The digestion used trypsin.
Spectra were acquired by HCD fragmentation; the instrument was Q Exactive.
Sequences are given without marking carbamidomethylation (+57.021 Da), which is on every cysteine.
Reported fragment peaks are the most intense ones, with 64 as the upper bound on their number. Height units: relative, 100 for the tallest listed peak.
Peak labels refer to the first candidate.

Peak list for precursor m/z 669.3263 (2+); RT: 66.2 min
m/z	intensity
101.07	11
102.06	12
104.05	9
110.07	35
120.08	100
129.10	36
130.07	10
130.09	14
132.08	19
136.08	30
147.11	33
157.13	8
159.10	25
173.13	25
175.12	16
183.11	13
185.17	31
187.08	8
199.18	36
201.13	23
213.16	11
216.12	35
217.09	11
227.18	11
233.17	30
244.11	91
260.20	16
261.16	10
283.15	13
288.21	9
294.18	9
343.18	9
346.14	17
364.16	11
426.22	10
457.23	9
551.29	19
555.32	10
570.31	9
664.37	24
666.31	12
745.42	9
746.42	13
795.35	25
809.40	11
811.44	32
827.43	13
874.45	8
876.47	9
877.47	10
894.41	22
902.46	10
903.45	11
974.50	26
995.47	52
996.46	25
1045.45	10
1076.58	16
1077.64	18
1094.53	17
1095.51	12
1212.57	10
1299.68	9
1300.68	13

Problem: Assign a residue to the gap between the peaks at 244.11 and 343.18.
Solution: They sit 99.07 apart, and that matches valine (V) (residue mass 99.07).

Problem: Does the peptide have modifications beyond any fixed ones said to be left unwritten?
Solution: No, nothing to report.

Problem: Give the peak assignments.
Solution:
147.11: y1 +K
260.20: y2 +L
666.31: y5 +CDM
795.35: y6 +E
894.41: y7 +V
995.47: y8 +T
1094.53: y9 +V
244.11: b2 +GW
343.18: b3 +V
129.10: y1-H2O
130.09: y1-NH3
426.22: b4-H2O
216.12: a2
102.06: immonium E
104.05: immonium M
159.10: immonium W

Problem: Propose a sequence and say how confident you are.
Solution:
  GWVTVECDMLK 99%

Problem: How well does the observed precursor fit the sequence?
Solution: The computed m/z is 669.3150; the error is therefore +16.8 ppm.

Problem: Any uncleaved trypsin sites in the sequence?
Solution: Missed sites: 0.